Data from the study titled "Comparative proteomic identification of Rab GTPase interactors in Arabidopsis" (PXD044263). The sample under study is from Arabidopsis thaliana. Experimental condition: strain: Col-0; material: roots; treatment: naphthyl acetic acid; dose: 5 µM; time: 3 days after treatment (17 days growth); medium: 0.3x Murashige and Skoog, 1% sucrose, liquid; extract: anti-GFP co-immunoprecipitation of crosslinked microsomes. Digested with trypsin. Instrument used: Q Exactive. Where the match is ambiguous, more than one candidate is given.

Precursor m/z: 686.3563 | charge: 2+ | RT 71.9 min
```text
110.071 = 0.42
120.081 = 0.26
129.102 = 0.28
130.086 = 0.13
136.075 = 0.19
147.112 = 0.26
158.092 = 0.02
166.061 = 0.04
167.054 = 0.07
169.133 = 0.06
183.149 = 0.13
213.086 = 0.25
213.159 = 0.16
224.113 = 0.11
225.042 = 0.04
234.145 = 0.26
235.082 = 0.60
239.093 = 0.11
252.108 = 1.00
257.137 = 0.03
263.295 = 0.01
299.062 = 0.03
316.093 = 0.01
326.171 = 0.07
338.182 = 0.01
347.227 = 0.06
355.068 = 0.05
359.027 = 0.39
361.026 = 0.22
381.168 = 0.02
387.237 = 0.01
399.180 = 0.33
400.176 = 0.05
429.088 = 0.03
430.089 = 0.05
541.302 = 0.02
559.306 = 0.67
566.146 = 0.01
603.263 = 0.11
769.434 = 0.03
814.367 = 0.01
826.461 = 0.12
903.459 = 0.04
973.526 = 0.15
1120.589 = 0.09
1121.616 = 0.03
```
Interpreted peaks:
* 110.071 = imm H
* 120.081 = imm F
* 129.102 = y1-H2O
* 130.086 = y1-NH3
* 147.112 = y1
* 213.086 = int(PD)
* 224.113 = a2
* 234.145 = y2
* 235.082 = b2-NH3
* 252.108 = b2
* 326.171 = int(IPD)
* 347.227 = y3
* 381.168 = b3-H2O
* 399.180 = b3
* 541.302 = y5-H2O
* 559.306 = y5
* 603.263 = b5
* 769.434 = y7
* 826.461 = y8
* 973.526 = y9
* 1120.589 = y10
Assignment: NHFFGPIPDLSK
Match probability: 99%
PTMs: none | Formula: C65H94N16O17 | Precursor neutral mass: 1370.698 Da